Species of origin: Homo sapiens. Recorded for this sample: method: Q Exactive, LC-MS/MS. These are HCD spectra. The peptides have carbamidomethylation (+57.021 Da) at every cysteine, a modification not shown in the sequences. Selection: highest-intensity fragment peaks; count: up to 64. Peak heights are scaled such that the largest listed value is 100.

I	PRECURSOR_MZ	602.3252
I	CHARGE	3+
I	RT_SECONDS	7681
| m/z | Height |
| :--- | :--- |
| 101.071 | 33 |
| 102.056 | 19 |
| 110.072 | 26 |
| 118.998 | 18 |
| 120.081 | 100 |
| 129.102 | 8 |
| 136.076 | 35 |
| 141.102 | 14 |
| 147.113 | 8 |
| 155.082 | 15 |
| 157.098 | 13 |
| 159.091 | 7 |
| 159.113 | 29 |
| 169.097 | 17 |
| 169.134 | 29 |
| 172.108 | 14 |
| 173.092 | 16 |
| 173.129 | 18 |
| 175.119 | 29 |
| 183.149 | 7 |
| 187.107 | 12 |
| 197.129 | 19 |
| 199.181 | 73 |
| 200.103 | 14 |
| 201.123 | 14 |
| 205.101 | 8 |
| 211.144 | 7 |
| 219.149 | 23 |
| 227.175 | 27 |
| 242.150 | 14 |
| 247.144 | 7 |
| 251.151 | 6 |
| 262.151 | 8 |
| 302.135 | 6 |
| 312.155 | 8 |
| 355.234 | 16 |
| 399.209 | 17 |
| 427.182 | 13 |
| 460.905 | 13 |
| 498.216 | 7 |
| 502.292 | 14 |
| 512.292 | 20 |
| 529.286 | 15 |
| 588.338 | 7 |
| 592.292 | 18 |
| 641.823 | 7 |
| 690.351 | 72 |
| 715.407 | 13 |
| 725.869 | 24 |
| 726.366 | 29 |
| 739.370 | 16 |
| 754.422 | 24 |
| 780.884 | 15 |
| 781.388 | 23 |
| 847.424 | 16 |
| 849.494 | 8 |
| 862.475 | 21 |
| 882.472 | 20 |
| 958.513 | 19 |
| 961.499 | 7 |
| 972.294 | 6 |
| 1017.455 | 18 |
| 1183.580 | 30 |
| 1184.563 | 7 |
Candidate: LLQAPVDDAQEILHSR
Match confidence: 99%
PTMs: none
Measured neutral mass: 1803.954 Da
Residues whose order the peaks leave open: D7-A9, E11-I12
Marked peaks:
175.119: y1 +R
262.151: y2 +S
399.209: y3 +H
512.292: y4 +L
754.422: y6 +EI
882.472: y7 +Q
1183.580: y10 +DDA
592.292: y10^2
641.823: y11^2 +V
690.351: y12^2 +P
725.869: y13^2 +A
227.175: b2 +LL
355.234: b3 +Q
780.884: y14-H2O^2
781.388: y14-NH3^2
199.181: a2
312.155: internal PVD
427.182: internal PVDD
498.216: internal PVDDA
101.071: imm. Q
102.056: imm. E
110.072: imm. H
726.366: y13^2 13C